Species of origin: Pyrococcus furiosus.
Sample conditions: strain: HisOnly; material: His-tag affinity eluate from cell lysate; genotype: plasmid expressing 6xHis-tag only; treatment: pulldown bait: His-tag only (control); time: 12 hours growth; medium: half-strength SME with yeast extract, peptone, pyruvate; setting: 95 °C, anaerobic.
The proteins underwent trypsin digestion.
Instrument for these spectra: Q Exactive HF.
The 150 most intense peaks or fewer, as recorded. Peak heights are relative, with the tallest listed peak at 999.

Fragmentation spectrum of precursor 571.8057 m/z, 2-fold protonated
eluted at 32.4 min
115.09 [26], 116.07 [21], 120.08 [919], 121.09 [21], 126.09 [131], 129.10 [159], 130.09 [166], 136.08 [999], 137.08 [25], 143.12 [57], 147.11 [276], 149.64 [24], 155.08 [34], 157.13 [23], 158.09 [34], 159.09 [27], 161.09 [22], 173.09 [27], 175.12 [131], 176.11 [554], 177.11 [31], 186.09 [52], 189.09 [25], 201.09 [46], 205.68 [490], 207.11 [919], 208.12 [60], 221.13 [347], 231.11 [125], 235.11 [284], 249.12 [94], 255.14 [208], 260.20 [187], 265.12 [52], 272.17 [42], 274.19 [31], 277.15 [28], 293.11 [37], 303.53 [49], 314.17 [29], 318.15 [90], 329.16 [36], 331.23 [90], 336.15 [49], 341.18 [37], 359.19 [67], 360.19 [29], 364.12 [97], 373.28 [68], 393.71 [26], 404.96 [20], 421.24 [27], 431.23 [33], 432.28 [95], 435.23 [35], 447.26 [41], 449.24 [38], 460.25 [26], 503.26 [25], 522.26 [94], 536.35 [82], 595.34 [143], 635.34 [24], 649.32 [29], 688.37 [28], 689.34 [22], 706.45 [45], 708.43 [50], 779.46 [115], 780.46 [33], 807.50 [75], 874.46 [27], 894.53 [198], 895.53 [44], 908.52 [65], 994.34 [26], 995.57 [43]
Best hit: AYEAIYTAIK
Match confidence: 90%
Formula: C54H83N11O16 | Precursor mass error: -4.4 ppm | Matched intensity: 43% | Backbone bonds with an ion: 8 of 9 | Protein: Fe-S cluster assembly ATPase SufC (sufC, A0A5C0XRP1) | Organism: Pyrococcus furiosus | Measured neutral mass: 1141.597 Da | Residues the ladder does not order: A1-Y2
Identified fragments:
| m/z | ion |
|---|---|
| 147.11 | y1 |
| 260.20 | y2 |
| 331.23 | y3 |
| 432.28 | y4 |
| 595.34 | y5 |
| 708.43 | y6 |
| 779.46 | y7 |
| 908.52 | y8 |
| 235.11 | b2 |
| 129.10 | y1-18 |
| 130.09 | y1-17 |
| 207.11 | a2 |
| 336.15 | a3 |
| 314.17 | int(EAI) |
| 449.24 | int(AIYT) |
| 136.08 | imm. Y |
| 137.08 | imm. Y iso1 |
| 208.12 | a2 iso1 |
| 780.46 | y7 iso1 |